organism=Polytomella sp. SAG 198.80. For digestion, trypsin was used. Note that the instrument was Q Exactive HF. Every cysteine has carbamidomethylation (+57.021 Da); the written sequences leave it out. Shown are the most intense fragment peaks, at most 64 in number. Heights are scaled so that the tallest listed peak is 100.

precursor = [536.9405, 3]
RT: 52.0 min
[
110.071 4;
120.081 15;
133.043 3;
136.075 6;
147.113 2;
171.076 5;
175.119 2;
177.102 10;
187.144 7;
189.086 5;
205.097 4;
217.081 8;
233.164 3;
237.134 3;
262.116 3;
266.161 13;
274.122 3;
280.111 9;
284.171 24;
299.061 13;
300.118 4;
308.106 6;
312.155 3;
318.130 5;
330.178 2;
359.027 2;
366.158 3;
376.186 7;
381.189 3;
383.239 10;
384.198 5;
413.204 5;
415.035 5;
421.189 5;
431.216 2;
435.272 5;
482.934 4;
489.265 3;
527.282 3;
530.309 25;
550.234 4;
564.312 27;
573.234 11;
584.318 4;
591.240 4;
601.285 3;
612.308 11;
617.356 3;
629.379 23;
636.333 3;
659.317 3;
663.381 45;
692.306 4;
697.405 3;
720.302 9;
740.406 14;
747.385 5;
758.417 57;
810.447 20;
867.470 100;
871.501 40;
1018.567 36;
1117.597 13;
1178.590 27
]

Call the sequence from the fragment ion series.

In neutral form, the 3+ precursor at m/z 536.9405 has a mass of 1607.800 Da.

y series from the C-terminal end, starting value H2O + H+ (19.018):
y1 147.113: +128.095 = K
y2 284.171: +137.058 = H
y3 383.239: +99.068 = V
y4 530.309: +147.070 = F
y5 629.379: +99.070 = V
y6 758.417: +129.038 = E
y7 871.501: +113.084 = L/I
y8 1018.567: +147.066 = F
y9 1178.590: +160.023 = C(+57.02)
Last y -> MH+ (whole peptide): 430.22 = a gap, left open

b series, read from the N-terminus, starting from a proton (1.007):
b2 217.081: +216.074 = a gap that may be D + T, or E + S (this step gives no order)
b3 318.130: +101.049 = T
b4 431.216: +113.086 = L/I
b5 591.240: +160.024 = C(+57.02)

That gives <216.074>TLCFLEVFVHK; these steps do not settle the rest. Any L could be I.

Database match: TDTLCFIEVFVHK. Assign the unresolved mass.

Gap 216.074 -> TD (216.075)
Total: 1607.802 Da calculated, 1607.800 Da from the precursor.

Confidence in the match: 99%
Peak annotations:
Imm-H: 110.07
Imm-F: 120.08
Imm-C(cam): 133.04
y1: 147.11
a2: 189.09
b2: 217.08
internal VH: 237.13
y2-H2O: 266.16
internal LC: 274.12
internal CF-CO: 280.11
y2: 284.17
b3-H2O: 300.12
internal CF: 308.11
b3: 318.13
internal EVF: 376.19
y3: 383.24
b4-H2O: 413.20
internal LCF: 421.19
b4: 431.22
y4: 530.31
internal CFIE: 550.23
b5-H2O: 573.23
b5: 591.24
y5: 629.38
b6-H2O: 720.30
y6-H2O: 740.41
y6: 758.42
y7: 871.50
y8: 1018.57
y9: 1178.59